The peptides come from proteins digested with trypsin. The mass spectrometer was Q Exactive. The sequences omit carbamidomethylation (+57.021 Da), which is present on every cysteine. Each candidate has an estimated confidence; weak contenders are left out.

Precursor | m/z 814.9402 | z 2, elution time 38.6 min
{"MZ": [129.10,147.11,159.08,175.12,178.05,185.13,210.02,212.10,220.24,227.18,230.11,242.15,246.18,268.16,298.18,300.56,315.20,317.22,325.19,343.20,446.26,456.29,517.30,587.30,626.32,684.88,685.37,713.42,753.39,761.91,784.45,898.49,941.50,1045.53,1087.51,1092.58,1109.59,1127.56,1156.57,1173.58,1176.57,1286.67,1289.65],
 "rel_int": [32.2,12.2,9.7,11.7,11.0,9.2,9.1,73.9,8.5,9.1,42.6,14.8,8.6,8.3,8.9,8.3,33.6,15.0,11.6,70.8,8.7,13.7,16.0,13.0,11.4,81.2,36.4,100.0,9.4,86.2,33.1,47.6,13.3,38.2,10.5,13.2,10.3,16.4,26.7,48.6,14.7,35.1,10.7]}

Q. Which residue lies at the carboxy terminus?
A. K (lysine).

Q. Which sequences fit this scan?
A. ASALLQM[Oxidation]NAPVAEAVK (high)

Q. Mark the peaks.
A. 129.10 -> y(1)-H2O; 147.11 -> y(1); 159.08 -> b(2); 185.13 -> internal AL; 212.10 -> b(3)-H2O; 227.18 -> internal LL; 230.11 -> b(3); 242.15 -> internal LQ; 246.18 -> y(2); 268.16 -> internal APV; 315.20 -> a(4); 317.22 -> y(3); 325.19 -> b(4)-H2O; 343.20 -> b(4); 446.26 -> y(4); 456.29 -> b(5); 517.30 -> y(5); 587.30 -> y(11)++; 713.42 -> y(7); 784.45 -> y(8); 898.49 -> y(9); 1045.53 -> y(10); 1109.59 -> y(11)-CH4SO; 1156.57 -> y(11)-NH3; 1173.58 -> y(11); 1286.67 -> y(12)